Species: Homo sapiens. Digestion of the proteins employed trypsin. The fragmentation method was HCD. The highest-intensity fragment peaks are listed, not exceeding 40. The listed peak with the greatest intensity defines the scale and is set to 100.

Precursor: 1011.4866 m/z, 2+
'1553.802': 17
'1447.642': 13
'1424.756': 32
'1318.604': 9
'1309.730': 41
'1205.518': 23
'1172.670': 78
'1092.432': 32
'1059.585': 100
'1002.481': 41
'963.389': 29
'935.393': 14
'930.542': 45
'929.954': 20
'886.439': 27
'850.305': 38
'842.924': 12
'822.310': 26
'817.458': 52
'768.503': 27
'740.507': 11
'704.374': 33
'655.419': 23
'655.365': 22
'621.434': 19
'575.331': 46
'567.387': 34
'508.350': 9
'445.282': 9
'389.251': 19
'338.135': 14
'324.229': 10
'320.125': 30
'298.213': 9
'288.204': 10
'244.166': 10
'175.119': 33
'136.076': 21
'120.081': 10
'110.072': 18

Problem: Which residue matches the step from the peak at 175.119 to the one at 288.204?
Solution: The spacing comes out at 113.085. That corresponds to leucine or isoleucine (L/I), residue mass 113.084.

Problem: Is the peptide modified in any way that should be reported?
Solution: No, none.

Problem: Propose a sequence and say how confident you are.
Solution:
  YSSMEDHLEILEWTLR | 99%

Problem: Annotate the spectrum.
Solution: immonium H 110.07, immonium Y 136.08, y1 175.12, y2 288.20, b3-H2O 320.13, b3 338.14, y3 389.25, y4 575.33, y10²⁺ 655.37, y5 704.37, y6 817.46, a7 822.31, y13²⁺ 842.92, b7 850.31, y14²⁺ 886.44, y15²⁺ 929.95, y7 930.54, a8 935.39, b8 963.39, precursor-H2O²⁺ 1002.48, y8 1059.59, b9 1092.43, y9 1172.67, b10 1205.52, y10 1309.73, b11 1318.60, y11 1424.76, b12 1447.64, y12 1553.80

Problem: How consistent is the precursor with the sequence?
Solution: Referenced to the computed m/z of 1011.4855, the error is +1.1 ppm.